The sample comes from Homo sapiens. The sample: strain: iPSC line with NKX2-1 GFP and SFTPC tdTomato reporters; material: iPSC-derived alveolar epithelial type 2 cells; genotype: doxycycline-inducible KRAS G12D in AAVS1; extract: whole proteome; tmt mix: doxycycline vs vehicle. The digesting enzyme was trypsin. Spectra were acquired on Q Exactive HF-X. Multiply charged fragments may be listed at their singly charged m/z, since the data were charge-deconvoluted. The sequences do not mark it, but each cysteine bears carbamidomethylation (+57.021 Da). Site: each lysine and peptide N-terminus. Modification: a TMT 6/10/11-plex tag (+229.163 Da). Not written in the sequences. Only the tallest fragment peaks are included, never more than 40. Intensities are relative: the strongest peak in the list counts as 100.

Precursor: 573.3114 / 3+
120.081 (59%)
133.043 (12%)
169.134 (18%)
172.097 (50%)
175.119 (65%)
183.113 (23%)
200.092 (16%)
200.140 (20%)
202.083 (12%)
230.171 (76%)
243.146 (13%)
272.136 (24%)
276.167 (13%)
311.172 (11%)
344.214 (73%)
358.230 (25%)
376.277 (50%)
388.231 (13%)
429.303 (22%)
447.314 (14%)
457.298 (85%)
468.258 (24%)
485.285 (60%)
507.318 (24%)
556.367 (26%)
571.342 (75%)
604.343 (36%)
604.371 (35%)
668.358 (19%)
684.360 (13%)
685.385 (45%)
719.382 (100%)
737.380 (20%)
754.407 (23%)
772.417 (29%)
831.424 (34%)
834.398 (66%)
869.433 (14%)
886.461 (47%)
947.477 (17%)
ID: NLNNSNLFSPVNR
Conf.: 0.99
Calculated monoisotopic mass: 1716.9110 Da; Precursor mass error: +0.8 ppm; Bonds covered: 10 of 12; Protein's organism: Homo sapiens; Measured neutral mass: 1716.912 Da
Ion assignments: 120.081 [Imm-F] | 175.119 [y1] | 202.083 [internal-NS] | 230.171 [cleaved tag] | 243.146 [y4 2+] | 272.136 [y2-NH3] | 311.172 [internal-PVN] | 344.214 [b1] | 388.231 [y3] | 429.303 [a2] | 457.298 [b2] | 468.258 [y4-NH3] | 485.285 [y4] | 571.342 [b3] | 668.358 [b4-NH3] | 685.385 [b4] | 719.382 [y6] | 754.407 [b5-H2O] | 772.417 [b5] | 869.433 [b6-NH3] | 886.461 [b6]